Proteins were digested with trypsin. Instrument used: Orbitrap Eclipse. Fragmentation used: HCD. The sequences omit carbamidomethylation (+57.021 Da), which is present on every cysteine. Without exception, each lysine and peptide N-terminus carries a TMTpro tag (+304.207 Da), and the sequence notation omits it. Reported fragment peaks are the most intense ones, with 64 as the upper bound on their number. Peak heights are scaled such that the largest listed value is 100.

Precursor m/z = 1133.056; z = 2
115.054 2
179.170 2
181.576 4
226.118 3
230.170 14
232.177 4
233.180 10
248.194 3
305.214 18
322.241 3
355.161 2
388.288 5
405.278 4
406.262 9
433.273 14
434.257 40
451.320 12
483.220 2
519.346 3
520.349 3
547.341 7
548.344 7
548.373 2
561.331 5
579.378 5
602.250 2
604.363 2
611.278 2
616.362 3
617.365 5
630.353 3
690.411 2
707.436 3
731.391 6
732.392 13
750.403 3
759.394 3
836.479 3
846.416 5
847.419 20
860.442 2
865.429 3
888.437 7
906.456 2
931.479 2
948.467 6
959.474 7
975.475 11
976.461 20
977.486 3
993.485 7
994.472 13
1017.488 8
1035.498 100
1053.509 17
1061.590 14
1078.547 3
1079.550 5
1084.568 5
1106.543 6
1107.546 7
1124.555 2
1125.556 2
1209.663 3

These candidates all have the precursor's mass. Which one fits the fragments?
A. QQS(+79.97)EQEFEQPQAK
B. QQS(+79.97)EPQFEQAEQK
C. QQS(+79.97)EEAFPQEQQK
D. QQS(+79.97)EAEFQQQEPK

Final answer: C, QQS(+79.97)EEAFPQEQQK.

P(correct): 99%
Identified fragments:
- 305.214: intact tag
- 405.278: a1
- 433.273: b1
- 451.320: y1
- 561.331: b2
- 579.378: y2
- 630.353: b3-H3PO4
- 690.411: y3-NH3
- 707.436: y3
- 759.394: b4-H3PO4
- 836.479: y4
- 888.437: b5-H3PO4
- 959.474: b6-H3PO4
- 1061.590: y6
- 1106.543: b7-H3PO4
- 1107.546: b7-H3PO4 13C